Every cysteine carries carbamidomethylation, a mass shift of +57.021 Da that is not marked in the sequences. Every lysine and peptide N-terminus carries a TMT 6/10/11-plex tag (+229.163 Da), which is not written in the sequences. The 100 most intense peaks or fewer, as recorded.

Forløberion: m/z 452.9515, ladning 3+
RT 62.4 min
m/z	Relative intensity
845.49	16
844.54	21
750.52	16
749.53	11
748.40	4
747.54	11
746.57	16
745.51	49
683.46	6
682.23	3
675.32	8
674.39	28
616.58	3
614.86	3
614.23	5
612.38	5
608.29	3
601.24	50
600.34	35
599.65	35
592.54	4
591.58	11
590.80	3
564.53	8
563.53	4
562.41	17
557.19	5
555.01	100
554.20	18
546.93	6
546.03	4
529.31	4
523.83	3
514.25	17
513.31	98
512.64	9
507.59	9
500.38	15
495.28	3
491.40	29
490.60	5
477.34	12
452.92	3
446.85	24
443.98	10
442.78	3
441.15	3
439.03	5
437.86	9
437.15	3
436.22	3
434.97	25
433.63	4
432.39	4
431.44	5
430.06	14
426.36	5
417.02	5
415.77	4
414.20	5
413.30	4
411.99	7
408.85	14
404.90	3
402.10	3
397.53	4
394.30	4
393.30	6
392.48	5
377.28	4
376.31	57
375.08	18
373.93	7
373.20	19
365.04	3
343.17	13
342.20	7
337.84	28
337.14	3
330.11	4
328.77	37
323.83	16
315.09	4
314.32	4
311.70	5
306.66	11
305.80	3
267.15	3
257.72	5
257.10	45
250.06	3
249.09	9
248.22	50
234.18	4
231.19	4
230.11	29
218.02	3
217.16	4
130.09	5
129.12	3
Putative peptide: LVVAHMTK (prob. 0.95)
Modified residues: only the fixed ones | Formula: C56[13C]8H111N13[15N]2O14S | Monoisotopic mass: 1355.8365 Da | Intensity explained: 26% | Bonds covered: 6 of 7 | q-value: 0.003
Marked peaks: 376.31: y1; 477.34: y2; 608.29: y3; 745.51: y4; 373.20: y4²⁺; 408.85: y5²⁺; 343.17: b1; 612.38: b4; 306.66: b4²⁺; 749.53: b5; 491.40: b7²⁺; 513.31: a3; 377.28: y1 13C; 746.57: y4 13C

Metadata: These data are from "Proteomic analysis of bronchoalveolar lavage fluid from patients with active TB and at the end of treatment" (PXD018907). Taxonomy: Homo sapiens. Conditions of this sample: material: bronchoalveolar lavage fluid supernatant; mixed groups: active TB pretreatment and end of treatment in one TMT set; extract: albumin and IgG depleted, C18 StageTip fractionated peptides; fraction: fraction 10. enzyme=trypsin. Recorded with CID fragmentation (instrument: Orbitrap Fusion Lumos). Fragment masses are of low resolution, good to about 0.5 m/z.